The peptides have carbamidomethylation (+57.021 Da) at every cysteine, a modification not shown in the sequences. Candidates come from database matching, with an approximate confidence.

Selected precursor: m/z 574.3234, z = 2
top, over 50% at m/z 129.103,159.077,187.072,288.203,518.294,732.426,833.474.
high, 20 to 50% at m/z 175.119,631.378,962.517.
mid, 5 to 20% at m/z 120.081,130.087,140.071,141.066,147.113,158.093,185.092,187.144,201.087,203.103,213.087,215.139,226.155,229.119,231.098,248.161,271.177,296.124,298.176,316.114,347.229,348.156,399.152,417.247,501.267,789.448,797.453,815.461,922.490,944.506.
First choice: PKAEFVEVTK
Conf.: medium, 70%
Fragment annotation: 147.113 -> y_1, 248.161 -> y_2, 347.229 -> y_3, 922.490 -> y_8, 226.155 -> b_2, 501.267 -> b_9++, 129.103 -> y_1-H2O, 130.087 -> y_1-NH3, 120.081 -> imm(F)

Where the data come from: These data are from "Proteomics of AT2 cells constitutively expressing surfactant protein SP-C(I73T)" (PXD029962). Sample from Mus musculus. Conditions of this sample: strain: C57BL/6J; material: isolated lung alveolar type 2 cells; genotype: Sftpc I73T knock-in (I73T/CreERT). The digestion used trypsin. The spectra come from Q Exactive HF, and fragmentation was by HCD.